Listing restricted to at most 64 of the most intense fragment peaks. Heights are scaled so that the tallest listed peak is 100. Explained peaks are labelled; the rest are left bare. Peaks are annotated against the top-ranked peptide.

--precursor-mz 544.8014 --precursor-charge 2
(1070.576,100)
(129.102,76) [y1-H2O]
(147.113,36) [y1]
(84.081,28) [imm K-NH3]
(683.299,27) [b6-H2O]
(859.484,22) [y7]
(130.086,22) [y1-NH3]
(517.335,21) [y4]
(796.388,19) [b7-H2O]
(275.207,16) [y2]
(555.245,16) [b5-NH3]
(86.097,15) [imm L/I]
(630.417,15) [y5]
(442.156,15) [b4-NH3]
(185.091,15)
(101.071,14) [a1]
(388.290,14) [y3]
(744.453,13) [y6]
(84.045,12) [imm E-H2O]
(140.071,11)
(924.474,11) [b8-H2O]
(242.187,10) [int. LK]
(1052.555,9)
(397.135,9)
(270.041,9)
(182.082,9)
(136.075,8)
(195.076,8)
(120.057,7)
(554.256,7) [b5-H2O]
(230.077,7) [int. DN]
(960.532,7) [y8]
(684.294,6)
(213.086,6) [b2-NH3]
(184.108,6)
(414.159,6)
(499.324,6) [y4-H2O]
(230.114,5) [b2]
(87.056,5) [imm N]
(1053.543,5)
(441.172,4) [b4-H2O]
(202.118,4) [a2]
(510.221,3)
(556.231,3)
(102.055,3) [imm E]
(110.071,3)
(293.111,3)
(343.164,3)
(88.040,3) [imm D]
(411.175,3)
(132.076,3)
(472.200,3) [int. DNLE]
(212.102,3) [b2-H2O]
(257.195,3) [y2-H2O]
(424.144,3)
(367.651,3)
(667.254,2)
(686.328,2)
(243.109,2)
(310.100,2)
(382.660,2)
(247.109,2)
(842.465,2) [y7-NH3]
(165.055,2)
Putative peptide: QTDNLELKK (prob. 99%)
Theoretical neutral mass: 1087.5873 Da
Mass error: +0.8 ppm
Cleavages seen: 8 of 8
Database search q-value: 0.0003
Stretches of unproven order: none

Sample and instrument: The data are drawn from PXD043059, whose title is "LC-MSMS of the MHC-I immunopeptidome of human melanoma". Source organism: Homo sapiens. Conditions of this sample: extract: MHC class I immunoprecipitated peptides. No protease digestion was performed before the peptides were measured. What were the spectra measured on? orbitrap.